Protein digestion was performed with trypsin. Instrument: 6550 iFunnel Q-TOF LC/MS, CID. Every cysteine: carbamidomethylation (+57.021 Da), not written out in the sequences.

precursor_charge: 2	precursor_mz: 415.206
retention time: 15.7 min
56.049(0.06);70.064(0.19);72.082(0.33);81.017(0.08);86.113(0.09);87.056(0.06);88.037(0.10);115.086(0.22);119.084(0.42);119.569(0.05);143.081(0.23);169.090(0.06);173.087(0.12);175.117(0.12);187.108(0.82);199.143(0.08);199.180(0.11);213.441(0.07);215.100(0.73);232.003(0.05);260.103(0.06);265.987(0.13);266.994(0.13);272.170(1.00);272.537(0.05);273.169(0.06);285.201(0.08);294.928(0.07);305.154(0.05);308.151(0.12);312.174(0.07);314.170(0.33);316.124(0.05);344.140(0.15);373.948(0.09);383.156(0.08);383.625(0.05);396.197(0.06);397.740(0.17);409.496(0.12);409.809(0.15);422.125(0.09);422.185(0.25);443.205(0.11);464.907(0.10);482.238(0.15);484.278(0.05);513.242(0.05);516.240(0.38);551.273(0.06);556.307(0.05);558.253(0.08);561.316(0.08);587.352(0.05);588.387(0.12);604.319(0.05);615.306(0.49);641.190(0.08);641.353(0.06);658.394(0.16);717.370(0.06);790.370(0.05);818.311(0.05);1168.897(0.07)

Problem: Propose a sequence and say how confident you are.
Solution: DVVEDPR (95%)

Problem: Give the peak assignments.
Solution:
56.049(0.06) [n/a];70.064(0.19) [imm P];72.082(0.33) [imm V];81.017(0.08) [n/a];86.113(0.09) [n/a];87.056(0.06) [n/a];88.037(0.10) [n/a];115.086(0.22) [n/a];119.084(0.42) [n/a];119.569(0.05) [n/a];143.081(0.23) [n/a];169.090(0.06) [n/a];173.087(0.12) [n/a];175.117(0.12) [y1+];187.108(0.82) [a2+];199.143(0.08) [VV internal];199.180(0.11) [n/a];213.441(0.07) [n/a];215.100(0.73) [b2+];232.003(0.05) [n/a];260.103(0.06) [n/a];265.987(0.13) [n/a];266.994(0.13) [n/a];272.170(1.00) [y2+];272.537(0.05) [n/a];273.169(0.06) [n/a];285.201(0.08) [n/a];294.928(0.07) [n/a];305.154(0.05) [n/a];308.151(0.12) [y5++];312.174(0.07) [n/a];314.170(0.33) [b3+];316.124(0.05) [n/a];344.140(0.15) [VED internal];373.948(0.09) [n/a];383.156(0.08) [n/a];383.625(0.05) [n/a];396.197(0.06) [n/a];397.740(0.17) [n/a];409.496(0.12) [n/a];409.809(0.15) [n/a];422.125(0.09) [n/a];422.185(0.25) [n/a];443.205(0.11) [b4+];464.907(0.10) [n/a];482.238(0.15) [n/a];484.278(0.05) [n/a];513.242(0.05) [n/a];516.240(0.38) [y4+];551.273(0.06) [n/a];556.307(0.05) [n/a];558.253(0.08) [n/a];561.316(0.08) [n/a];587.352(0.05) [n/a];588.387(0.12) [n/a];604.319(0.05) [n/a];615.306(0.49) [y5+];641.190(0.08) [n/a];641.353(0.06) [n/a];658.394(0.16) [n/a];717.370(0.06) [n/a];790.370(0.05) [n/a];818.311(0.05) [n/a];1168.897(0.07) [n/a]

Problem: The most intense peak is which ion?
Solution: m/z 272.170, ion y2+, the last 2 residues (PR), charge 1+.